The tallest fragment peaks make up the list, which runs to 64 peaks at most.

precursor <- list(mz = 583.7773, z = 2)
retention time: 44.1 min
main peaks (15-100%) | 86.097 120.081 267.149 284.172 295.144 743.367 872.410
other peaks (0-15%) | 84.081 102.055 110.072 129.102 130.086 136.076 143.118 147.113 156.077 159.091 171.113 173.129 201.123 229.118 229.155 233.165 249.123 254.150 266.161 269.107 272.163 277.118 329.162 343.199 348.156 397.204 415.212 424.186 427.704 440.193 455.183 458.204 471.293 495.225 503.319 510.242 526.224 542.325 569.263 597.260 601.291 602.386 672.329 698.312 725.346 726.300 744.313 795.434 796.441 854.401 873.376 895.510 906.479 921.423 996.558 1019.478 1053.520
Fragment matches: y1 at 147.113, y2 at 284.172, y3 at 415.212, y4 at 601.291, y5 at 672.329, y6 at 743.367, y7 at 872.410, y8 at 1019.478, y8++ at 510.242, b2 at 295.144, b3 at 424.186, b4 at 495.225, y1-H2O at 129.102, y1-NH3 at 130.086, y2-H2O at 266.161, y3-H2O at 397.204, y7-H2O at 854.401, y7-H2O++ at 427.704, a2 at 267.149, FE-CO internal at 249.123, MH internal at 269.107, FE internal at 277.118, AAW internal at 329.162, FEA internal at 348.156, WMH internal at 455.183, EAAW internal at 458.204, AWMH internal at 526.224, K-NH3 immonium at 84.081, E immonium at 102.055, H immonium at 110.072, F immonium at 120.081, W immonium at 159.091
First choice: FFEAAWMHK
Estimated confidence: 99%
Modified residues: none
Formula: C57H75N13O12S
Theoretical neutral mass: 1165.5379 Da
Mass error: +1.9 ppm
Species: Sordaria macrospora

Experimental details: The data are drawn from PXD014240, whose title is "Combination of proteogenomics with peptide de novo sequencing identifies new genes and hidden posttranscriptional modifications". Sampled organism(s): Sordaria macrospora. Recorded for this sample: strain: R19027 (wild type); genotype: wild type; genome: PRJNA391581; material: mycelium; time: 7 days; medium: BMM liquid medium; method: trypsin digestion, pH 8. Protease used: trypsin.